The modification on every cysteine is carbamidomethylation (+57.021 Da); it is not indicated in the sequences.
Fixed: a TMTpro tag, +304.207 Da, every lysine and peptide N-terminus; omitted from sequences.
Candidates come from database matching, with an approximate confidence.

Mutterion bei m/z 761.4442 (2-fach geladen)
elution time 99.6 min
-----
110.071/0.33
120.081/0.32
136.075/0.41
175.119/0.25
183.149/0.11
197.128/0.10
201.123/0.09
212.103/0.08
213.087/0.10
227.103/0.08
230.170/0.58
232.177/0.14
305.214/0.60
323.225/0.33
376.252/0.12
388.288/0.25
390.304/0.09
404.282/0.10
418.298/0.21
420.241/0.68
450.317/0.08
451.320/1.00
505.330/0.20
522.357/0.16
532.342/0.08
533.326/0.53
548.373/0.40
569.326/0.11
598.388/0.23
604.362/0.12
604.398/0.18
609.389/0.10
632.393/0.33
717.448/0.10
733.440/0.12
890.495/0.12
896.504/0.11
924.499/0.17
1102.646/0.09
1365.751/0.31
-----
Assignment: DLVEYFK [near certain, 98%]
Modifications: only the fixed ones
Chemical formula: C60[13C]14H114N10[15N]4O19
Monoisotopic mass: 1520.8736 Da
Precursor mass error: +0.2 ppm
Matched intensity: 52%
Protein match: Atlastin-2 (Atl2, Q6PA06)
Residues: 351-357
Order taken from the database: E4-Y5
Fragment ions:
451.320: y1
598.388: y2
890.495: y4
1102.646: y6
420.241: b1
533.326: b2
632.393: b3
924.499: b5
505.330: a2
604.398: a3
896.504: a5
120.081: imm F
136.075: imm Y
305.214: cleaved tag

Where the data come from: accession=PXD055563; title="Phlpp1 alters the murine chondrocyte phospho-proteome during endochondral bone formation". Species of origin: Mus musculus. The sample: material: chondrocytes; extract: total protein (unenriched); fraction: 08. Protein cleavage by trypsin. For these measurements the instrument was Orbitrap Fusion Lumos.